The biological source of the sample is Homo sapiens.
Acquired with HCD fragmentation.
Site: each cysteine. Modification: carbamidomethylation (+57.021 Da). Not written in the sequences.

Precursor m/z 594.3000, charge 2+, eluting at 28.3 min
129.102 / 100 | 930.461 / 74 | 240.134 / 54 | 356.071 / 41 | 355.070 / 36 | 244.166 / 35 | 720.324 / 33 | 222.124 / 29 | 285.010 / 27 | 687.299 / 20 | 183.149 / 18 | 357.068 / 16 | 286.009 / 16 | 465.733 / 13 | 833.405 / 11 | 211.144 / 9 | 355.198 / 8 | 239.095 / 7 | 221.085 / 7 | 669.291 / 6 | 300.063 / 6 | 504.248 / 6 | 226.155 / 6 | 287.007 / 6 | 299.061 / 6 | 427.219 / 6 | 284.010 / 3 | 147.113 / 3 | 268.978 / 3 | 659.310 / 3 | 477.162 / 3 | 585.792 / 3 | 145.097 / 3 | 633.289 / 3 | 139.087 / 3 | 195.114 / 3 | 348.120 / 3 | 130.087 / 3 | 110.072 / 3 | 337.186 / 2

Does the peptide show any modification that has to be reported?
No modification to report.

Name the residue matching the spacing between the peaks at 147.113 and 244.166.
It works out to 97.053, which fits proline (P) (residue mass 97.053).

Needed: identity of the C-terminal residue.
Residue: lysine (K).

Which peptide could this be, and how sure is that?
EKPLSEMEPK - 99%

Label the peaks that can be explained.
m/z 129.102: y1-H2O
m/z 130.087: y1-NH3
m/z 147.113: y1
m/z 226.155: y2-H2O
m/z 240.134: b2-H2O
m/z 244.166: y2
m/z 337.186: b3-H2O
m/z 348.120: internal-SEM
m/z 355.198: b3
m/z 427.219: internal-PLSE
m/z 465.733: y8 2+
m/z 477.162: internal-SEME
m/z 504.248: y4
m/z 585.792: p-NH3 2+
m/z 633.289: y5
m/z 687.299: internal-PLSEME
m/z 720.324: y6
m/z 833.405: y7
m/z 930.461: y8

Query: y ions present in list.
y1, y2, y4, y5, y6, y7 and y8.

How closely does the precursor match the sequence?
The calculated m/z is 594.3025, so the error is -4.1 ppm.

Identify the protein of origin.
Rho guanine nucleotide exchange factor 10 (ARHGEF10, O15013), residues 448 to 457.

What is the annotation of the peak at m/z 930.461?
At m/z 930.461: y8, corresponding to the last 8 residues (PLSEMEPK), charge 1+.